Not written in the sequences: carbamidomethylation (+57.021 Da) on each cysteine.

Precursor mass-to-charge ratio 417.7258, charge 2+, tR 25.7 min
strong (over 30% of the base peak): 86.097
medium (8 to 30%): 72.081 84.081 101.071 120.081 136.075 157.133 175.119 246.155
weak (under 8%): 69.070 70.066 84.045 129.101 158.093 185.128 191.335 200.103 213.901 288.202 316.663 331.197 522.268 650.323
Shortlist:
- IAQFEAR - 0.95
Modifications: none | Formula: C37H59N11O11 | Calculated mass: 833.4396 Da | Intensity explained: 75% | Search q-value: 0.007 | Source protein: 3-isopropylmalate dehydratase small subunit (leuD, A0ACD4B1Q0) | Stretches of unproven order: I1-A2, F4-E5
Interpreted peaks: 84.045 imm. E-H2O, 86.097 imm. L/I, 101.071 imm. Q, 120.081 imm. F, 157.133 a2+, 158.093 y1-NH3+, 175.119 y1+, 185.128 b2+, 200.103 internal AQ, 246.155 y2+, 316.663 y5-H2O++, 522.268 y4+, 650.323 y5+

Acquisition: Sample species: Microbacterium sp. LEw-1055. The protein sample was treated with trypsin for digestion. Data were collected on Q Exactive HF.